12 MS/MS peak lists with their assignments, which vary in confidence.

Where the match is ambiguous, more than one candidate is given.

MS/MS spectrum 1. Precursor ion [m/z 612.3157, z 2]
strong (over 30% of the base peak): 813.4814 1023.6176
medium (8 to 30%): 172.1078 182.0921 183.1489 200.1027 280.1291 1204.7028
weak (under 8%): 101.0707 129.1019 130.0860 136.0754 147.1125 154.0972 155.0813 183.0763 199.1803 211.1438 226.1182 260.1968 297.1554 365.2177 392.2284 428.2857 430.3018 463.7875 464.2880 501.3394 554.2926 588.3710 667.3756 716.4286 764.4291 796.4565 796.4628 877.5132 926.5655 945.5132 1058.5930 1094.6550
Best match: unidentified

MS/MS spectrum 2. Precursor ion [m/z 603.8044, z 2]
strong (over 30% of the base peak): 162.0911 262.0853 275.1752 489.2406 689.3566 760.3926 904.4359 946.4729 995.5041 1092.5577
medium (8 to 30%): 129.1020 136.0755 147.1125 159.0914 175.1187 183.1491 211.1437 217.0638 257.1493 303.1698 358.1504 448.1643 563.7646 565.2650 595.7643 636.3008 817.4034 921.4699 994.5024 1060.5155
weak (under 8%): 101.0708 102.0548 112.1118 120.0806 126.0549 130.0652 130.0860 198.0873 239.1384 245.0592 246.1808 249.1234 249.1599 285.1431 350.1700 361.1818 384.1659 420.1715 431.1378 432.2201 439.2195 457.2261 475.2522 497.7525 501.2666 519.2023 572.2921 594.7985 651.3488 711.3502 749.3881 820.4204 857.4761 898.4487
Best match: [+26.0157]-IYSGGIDNDVK
Estimated confidence: 0.85
Lower-ranked matches: other [0.15]
Mass error: +1.2 ppm
Cleavages seen: 5 of 10
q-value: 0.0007
Assignments: 147.1125: y1, 246.1808: y2, 475.2522: y4, 817.4034: y8, 904.4359: y9, 303.1698: b2, 129.1020: y1-H2O, 130.0860: y1-NH3, 112.1118: a1, 275.1752: a2, 594.7985: prec-H2O²⁺, 136.0755: imm(Y)

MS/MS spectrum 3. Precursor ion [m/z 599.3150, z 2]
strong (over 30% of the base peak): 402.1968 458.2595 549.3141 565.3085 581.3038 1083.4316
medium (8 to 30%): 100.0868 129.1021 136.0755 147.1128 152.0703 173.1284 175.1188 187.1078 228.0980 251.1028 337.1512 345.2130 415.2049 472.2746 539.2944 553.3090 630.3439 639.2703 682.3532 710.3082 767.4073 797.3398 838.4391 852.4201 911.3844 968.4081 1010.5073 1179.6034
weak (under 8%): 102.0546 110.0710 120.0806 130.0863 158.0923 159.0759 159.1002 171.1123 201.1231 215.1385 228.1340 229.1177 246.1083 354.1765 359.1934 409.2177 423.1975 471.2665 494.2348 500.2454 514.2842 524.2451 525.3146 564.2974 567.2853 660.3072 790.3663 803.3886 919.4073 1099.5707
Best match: SSALAHGIDPTK selected as M+1
Estimated confidence: 0.70
Lower-ranked matches: other [0.30]
Assignments: 147.1128: y1, 345.2130: y3, 630.3439: y6, 767.4073: y7, 838.4391: y8, 246.1083: b3, 359.1934: b4, 567.2853: b6, 852.4201: b9, 129.1021: y1-H2O, 130.0863: y1-NH3, 228.0980: b3-H2O, 539.2944: a6, 110.0710: imm(H)

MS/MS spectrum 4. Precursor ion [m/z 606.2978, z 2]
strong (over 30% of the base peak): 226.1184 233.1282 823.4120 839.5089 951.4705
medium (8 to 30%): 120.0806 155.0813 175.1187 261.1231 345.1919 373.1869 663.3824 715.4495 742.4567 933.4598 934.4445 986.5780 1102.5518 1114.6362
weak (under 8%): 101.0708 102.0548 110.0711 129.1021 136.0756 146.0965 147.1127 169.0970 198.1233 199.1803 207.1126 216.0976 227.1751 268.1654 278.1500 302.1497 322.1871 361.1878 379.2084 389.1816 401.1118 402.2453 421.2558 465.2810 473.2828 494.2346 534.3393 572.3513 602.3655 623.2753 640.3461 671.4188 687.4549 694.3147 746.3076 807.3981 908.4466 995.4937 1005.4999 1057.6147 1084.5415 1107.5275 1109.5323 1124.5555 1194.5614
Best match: not identified

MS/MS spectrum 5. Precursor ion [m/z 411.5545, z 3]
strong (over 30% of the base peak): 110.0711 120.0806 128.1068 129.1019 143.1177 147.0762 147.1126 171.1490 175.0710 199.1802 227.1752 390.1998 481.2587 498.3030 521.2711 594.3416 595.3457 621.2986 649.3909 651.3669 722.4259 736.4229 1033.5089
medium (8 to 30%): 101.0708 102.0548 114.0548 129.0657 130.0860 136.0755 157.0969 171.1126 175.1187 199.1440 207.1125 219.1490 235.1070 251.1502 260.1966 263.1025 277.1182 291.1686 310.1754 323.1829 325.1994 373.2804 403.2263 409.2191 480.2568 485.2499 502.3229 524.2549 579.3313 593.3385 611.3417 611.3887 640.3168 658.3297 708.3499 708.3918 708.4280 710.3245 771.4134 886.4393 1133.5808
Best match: VVFDLHPNYK selected as M+1
Estimated confidence: 0.99
Lower-ranked matches: none
Chemical formula: C59H86N14O15
Cleavages seen: 7 of 9
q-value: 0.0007
Assignments: 147.1126: y1, 310.1754: y2, 521.2711: y4, 658.3297: y5, 771.4134: y6, 886.4393: y7, 1033.5089: y8, 199.1440: b2, 129.1019: y1-H2O, 130.0860: y1-NH3, 147.0762: y2-NH3²⁺, 171.1490: a2, 110.0711: imm(H), 120.0806: imm(F), 136.0755: imm(Y)

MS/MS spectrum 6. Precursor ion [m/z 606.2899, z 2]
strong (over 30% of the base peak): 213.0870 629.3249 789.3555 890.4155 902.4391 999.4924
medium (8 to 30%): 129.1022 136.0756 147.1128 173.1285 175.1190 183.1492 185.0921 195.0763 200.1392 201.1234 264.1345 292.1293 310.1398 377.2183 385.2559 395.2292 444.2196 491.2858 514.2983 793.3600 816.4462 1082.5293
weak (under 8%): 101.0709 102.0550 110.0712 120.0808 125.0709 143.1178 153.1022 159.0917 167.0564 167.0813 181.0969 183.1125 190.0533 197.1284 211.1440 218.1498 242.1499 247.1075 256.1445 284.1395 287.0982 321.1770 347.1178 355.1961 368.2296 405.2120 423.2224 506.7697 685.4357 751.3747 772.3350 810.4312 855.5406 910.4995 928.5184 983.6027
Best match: [+26.0157]-EGPLC[+57.0215]DEPIR
Estimated confidence: 0.80
Lower-ranked matches: other [0.20]
Assignments: 175.1190: y1, 385.2559: y3, 514.2983: y4, 629.3249: y5, 789.3555: y6, 902.4391: y7, 999.4924: y8, 213.0870: b2, 310.1398: b3, 423.2224: b4, 368.2296: y3-NH3, 772.3350: y6-NH3, 195.0763: b2-H2O, 292.1293: b3-H2O, 405.2120: b4-H2O, 185.0921: a2, 395.2292: a4, 183.1492: internal-PL-CO, 211.1440: internal-PL, 102.0550: imm(E)

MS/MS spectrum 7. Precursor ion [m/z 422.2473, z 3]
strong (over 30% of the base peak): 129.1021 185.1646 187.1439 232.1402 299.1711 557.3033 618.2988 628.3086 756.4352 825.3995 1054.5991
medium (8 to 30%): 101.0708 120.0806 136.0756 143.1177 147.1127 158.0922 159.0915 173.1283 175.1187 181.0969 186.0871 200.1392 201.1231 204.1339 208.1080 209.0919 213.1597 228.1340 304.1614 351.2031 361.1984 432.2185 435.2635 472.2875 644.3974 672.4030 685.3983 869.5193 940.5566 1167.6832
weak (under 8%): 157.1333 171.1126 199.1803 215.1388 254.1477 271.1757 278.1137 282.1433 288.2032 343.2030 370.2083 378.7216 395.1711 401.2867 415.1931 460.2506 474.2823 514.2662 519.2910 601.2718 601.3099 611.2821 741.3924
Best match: not identified

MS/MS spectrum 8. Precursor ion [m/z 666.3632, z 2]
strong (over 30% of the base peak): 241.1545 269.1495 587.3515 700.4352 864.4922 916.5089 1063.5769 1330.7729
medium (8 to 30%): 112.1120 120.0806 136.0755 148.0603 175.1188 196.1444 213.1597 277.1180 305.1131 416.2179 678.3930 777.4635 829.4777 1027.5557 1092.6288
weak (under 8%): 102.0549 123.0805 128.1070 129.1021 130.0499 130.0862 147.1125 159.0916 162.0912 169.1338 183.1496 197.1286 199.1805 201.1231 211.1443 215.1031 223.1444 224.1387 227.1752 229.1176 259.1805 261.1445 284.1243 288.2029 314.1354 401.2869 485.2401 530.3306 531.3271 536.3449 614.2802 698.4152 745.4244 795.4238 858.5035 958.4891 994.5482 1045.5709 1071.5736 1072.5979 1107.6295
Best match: [+26.0157]-ELFSEIGELIR
Estimated confidence: 0.80
Lower-ranked matches: other [0.20]
Assignments: 175.1188: y1, 288.2029: y2, 401.2869: y3, 530.3306: y4, 587.3515: y5, 700.4352: y6, 829.4777: y7, 916.5089: y8, 1063.5769: y9, 269.1495: b2, 416.2179: b3, 1045.5709: y9-H2O, 485.2401: b4-H2O, 614.2802: b5-H2O, 241.1545: a2, 199.1805: internal-LI-CO, 227.1752: internal-LI, 102.0549: imm(E), 120.0806: imm(F)

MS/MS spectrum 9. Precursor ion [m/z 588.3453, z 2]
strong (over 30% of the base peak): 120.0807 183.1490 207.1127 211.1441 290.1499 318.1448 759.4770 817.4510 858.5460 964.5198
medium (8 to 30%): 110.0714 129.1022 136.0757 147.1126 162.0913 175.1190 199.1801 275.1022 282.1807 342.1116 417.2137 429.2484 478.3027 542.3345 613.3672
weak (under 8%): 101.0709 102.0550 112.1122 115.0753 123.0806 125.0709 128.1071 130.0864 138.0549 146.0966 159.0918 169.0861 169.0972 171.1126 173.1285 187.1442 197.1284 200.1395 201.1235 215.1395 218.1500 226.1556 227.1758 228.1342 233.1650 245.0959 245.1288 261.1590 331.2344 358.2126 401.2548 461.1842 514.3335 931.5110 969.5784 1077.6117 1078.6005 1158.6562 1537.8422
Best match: [+26.0157]-YQVPALFLAK
Estimated confidence: 0.90
Lower-ranked matches: none
Mass error: +0.9 ppm
Cleavages seen: 6 of 9
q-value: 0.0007
Assignments: 147.1126: y1, 218.1500: y2, 331.2344: y3, 478.3027: y4, 759.4770: y7, 858.5460: y8, 318.1448: b2, 417.2137: b3, 129.1022: y1-H2O, 130.0864: y1-NH3, 200.1395: y2-H2O, 201.1235: y2-NH3, 969.5784: y9-NH3, 162.0913: a1, 290.1499: a2, 169.0972: internal-PA, 197.1284: internal-VP, 228.1342: internal-QV, 233.1650: internal-LF-CO, 261.1590: internal-LF, 282.1807: internal-PAL, 429.2484: internal-PALF, 542.3345: internal-PALFL, 613.3672: internal-PALFLA, 101.0709: imm(Q), 120.0807: imm(F), 136.0757: imm(Y)

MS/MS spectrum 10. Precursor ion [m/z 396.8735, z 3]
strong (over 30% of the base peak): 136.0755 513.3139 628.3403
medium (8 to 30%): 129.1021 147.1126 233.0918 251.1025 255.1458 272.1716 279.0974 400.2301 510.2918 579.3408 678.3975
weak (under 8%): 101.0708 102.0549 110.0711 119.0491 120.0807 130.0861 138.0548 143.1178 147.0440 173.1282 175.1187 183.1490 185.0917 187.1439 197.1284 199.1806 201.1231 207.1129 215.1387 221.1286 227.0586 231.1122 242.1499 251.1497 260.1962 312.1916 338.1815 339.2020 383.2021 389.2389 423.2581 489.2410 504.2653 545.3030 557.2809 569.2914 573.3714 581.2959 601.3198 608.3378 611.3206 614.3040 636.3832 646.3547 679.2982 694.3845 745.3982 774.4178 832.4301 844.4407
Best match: ENLSHANYIK
Estimated confidence: 0.75
Lower-ranked matches: other [0.25]
Assignments: 147.1126: y1, 260.1962: y2, 423.2581: y3, 608.3378: y5, 745.3982: y6, 832.4301: y7, 129.1021: y1-H2O, 130.0861: y1-NH3, 102.0549: a1, 338.1815: internal-LSH, 110.0711: imm(H), 136.0755: imm(Y)

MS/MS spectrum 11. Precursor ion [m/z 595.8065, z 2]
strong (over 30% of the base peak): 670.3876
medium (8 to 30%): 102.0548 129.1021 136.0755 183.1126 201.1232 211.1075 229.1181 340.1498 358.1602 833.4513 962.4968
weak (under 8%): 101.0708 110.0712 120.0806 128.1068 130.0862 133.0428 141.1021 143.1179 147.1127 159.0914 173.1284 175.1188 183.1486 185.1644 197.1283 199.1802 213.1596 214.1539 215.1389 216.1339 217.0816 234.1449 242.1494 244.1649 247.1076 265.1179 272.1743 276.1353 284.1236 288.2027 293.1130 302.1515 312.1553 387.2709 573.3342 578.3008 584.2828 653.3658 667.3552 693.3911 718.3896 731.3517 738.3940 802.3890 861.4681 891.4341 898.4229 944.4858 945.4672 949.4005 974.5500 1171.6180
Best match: EVEYPGQ[+0.9840]VLR
Estimated confidence: 0.98
Lower-ranked matches: none
Chemical formula: C53H83N13O18
Mass error: +0.5 ppm
Cleavages seen: 7 of 9
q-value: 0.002
Assignments: 175.1188: y1, 288.2027: y2, 387.2709: y3, 573.3342: y5, 670.3876: y6, 833.4513: y7, 962.4968: y8, 229.1181: b2, 358.1602: b3, 653.3658: y6-NH3, 944.4858: y8-H2O, 945.4672: y8-NH3, 211.1075: b2-H2O, 340.1498: b3-H2O, 102.0548: a1, 201.1232: a2, 185.1644: internal-VL-CO, 213.1596: internal-VL, 265.1179: internal-EY-CO, 284.1236: internal-PGQ[+0.9840], 293.1130: internal-EY, 136.0755: imm(Y)

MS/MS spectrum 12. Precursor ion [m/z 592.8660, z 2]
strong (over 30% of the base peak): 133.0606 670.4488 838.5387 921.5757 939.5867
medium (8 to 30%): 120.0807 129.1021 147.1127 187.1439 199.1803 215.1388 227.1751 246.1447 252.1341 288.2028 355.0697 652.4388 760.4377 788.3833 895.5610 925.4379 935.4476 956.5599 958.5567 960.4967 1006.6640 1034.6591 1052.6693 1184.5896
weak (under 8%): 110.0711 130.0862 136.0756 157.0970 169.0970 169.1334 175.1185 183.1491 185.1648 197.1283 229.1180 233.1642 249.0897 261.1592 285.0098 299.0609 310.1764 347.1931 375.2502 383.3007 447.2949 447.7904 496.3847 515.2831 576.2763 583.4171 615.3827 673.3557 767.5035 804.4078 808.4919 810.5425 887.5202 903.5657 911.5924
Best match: KVPVLLLC[+57.0215]NK selected as M+1
Estimated confidence: 0.55
Lower-ranked matches: other [0.45]
Assignments: 147.1127: y1, 261.1592: y2, 760.4377: y6, 956.5599: y8, 129.1021: y1-H2O, 130.0862: y1-NH3

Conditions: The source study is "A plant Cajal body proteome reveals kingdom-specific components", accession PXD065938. Organism: Nicotiana benthamiana. Digest: trypsin. Note that fragments of known charge are reported as if singly charged.